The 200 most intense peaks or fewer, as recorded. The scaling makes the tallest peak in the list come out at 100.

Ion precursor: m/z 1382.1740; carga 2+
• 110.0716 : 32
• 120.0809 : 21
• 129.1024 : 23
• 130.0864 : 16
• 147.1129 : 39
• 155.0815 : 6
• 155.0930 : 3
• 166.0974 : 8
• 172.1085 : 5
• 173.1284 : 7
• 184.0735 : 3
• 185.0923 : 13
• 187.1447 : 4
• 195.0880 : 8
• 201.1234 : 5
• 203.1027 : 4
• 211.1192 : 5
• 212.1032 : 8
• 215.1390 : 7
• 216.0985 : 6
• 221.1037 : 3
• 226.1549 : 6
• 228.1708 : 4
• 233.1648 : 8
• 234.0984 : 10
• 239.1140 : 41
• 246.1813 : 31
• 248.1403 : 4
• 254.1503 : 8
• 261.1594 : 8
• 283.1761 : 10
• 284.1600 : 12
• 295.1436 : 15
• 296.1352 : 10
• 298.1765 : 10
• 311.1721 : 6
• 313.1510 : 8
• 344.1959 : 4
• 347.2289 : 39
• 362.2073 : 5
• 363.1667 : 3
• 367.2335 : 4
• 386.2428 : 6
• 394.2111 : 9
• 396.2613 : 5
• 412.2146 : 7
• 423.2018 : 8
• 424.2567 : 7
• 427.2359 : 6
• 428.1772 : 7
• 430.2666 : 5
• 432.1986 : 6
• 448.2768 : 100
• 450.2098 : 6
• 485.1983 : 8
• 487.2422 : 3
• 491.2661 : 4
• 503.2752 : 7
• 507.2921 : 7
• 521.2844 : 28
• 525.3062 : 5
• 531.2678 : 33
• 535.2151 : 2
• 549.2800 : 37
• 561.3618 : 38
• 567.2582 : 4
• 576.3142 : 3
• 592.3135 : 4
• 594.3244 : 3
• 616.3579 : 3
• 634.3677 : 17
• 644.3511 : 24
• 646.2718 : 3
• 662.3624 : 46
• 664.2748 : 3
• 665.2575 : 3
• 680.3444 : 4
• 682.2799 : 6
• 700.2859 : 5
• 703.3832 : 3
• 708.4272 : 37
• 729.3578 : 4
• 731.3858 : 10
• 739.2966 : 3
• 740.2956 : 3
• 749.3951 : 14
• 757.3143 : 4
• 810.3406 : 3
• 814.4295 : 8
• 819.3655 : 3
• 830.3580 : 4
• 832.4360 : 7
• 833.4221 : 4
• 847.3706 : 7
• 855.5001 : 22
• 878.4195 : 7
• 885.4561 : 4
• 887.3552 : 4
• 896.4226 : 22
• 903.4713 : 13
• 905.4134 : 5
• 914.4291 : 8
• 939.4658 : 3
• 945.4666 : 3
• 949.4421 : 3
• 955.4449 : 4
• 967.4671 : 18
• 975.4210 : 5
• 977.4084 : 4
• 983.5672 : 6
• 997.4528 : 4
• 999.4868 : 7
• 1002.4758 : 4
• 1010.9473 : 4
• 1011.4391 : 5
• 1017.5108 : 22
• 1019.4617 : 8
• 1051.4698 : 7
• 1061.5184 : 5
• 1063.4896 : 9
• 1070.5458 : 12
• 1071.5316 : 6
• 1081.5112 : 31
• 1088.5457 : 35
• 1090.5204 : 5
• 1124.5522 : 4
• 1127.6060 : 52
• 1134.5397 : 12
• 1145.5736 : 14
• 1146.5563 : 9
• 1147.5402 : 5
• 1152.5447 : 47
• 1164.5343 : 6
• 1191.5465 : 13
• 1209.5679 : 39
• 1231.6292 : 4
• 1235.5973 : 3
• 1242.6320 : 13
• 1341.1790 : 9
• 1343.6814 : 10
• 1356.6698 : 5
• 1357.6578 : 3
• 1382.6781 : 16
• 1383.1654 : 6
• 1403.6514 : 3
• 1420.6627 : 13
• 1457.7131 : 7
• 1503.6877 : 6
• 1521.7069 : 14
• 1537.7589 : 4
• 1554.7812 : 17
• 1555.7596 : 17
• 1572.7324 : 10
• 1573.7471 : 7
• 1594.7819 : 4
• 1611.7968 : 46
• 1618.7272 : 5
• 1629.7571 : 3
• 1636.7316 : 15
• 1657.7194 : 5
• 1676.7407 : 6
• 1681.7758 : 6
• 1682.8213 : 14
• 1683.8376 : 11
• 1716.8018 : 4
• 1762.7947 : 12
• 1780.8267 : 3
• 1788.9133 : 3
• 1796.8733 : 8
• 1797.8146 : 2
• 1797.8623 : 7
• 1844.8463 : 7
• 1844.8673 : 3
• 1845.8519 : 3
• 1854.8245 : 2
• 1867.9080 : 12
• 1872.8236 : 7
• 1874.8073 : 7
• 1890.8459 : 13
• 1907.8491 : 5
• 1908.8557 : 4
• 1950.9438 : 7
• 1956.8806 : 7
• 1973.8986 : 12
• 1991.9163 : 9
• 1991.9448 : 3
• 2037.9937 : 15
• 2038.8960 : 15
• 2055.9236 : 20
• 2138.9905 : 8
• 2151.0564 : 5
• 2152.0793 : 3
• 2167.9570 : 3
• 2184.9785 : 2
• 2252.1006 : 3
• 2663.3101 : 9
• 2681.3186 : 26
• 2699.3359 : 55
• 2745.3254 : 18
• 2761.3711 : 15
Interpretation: HTGPGVLSM[Oxidation]ANAGPNTN[Deamidated]GSQFFITTVK
Chance of being right: 99%
Theoretical neutral mass: 2762.3334 Da
Intensity explained: 72%
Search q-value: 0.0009
Measured neutral mass: 2762.333 Da
Order not fixed by the main ion series: H1-T2, P4-G5, G18-S19
Fragment matches:
147.1129  y1
246.1813  y2
347.2289  y3
448.2768  y4
561.3618  y5
708.4272  y6
855.5001  y7
983.5672  y8
1127.6060  y10
1242.6320  y11
1343.6814  y12
1457.7131  y13
729.3578  y13^2
1554.7812  y14
1611.7968  y15
1682.8213  y16
1796.8733  y17
1867.9080  y18
239.1140  b2
296.1352  b3
450.2098  b5
549.2800  b6
662.3624  b7
749.3951  b8
896.4226  b9
967.4671  b10
1081.5112  b11
1152.5447  b12
1209.5679  b13
1420.6627  b15
1521.7069  b16
1636.7316  b17
2055.9236  b21
129.1024  y1-H2O
130.0864  y1-NH3
228.1708  y2-H2O
430.2666  y4-H2O
1537.7589  y14-NH3
1594.7819  y15-NH3
1950.9438  y19-CH4SO
2037.9937  y20-CH4SO
221.1037  b2-H2O
432.1986  b5-H2O
531.2678  b6-H2O
644.3511  b7-H2O
731.3858  b8-H2O
832.4360  b9-CH4SO
878.4195  b9-H2O
903.4713  b10-CH4SO
949.4421  b10-H2O
1017.5108  b11-CH4SO
1063.4896  b11-H2O
1088.5457  b12-CH4SO
1134.5397  b12-H2O
1145.5736  b13-CH4SO
1191.5465  b13-H2O
1356.6698  b15-CH4SO
1403.6514  b15-NH3
1503.6877  b16-H2O
1572.7324  b17-CH4SO
1618.7272  b17-H2O
1629.7571  b18-CH4SO
1676.7407  b18-NH3
1716.8018  b19-CH4SO
1762.7947  b19-H2O
1844.8463  b20-CH4SO
1890.8459  b20-H2O
1991.9163  b21-CH4SO
2038.8960  b21-NH3
1019.4617  b21-H2O^2
2138.9905  b22-CH4SO
2184.9785  b22-H2O
211.1192  a2
521.2844  a6
634.3677  a7
939.4658  a10
1124.5522  a12
155.0815  internal-GP
173.1284  internal-LS-CO
185.0923  internal-TT-H2O
187.1447  internal-IT-CO
201.1234  internal-LS
203.1027  internal-TT
212.1032  internal-PN
215.1390  internal-IT
216.0985  internal-NT
233.1648  internal-FI-CO
254.1503  internal-PGV
261.1594  internal-FI
295.1436  internal-FF
311.1721  internal-GPGV
313.1510  internal-PNT
344.1959  internal-FIT-H2O
362.2073  internal-FIT
363.1667  internal-SQF
367.2335  internal-PGVL
423.2018  internal-QFF
428.1772  internal-PNTN[Deamidated]
485.1983  internal-PNTN[Deamidated]G
110.0716  imm H
120.0809  imm F
1573.7471  b17-CH4SO iso1
1683.8376  y16 iso1
1797.8623  y17 iso1
1845.8519  b20-CH4SO iso1

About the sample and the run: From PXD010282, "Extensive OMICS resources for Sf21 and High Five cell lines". Organisms in this study: Spodoptera frugiperda and Trichoplusia ni. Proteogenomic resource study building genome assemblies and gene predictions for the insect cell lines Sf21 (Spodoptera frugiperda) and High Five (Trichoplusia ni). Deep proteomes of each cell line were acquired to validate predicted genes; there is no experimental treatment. Experimental condition: strain: Sf21; material: cells; extract: tryptic peptides, high pH reversed-phase prefractionated; method: MaxQuant Andromeda peak list, HCD FTMS. The sample was digested using trypsin. Charge deconvolution was applied to those fragments whose charge was readable.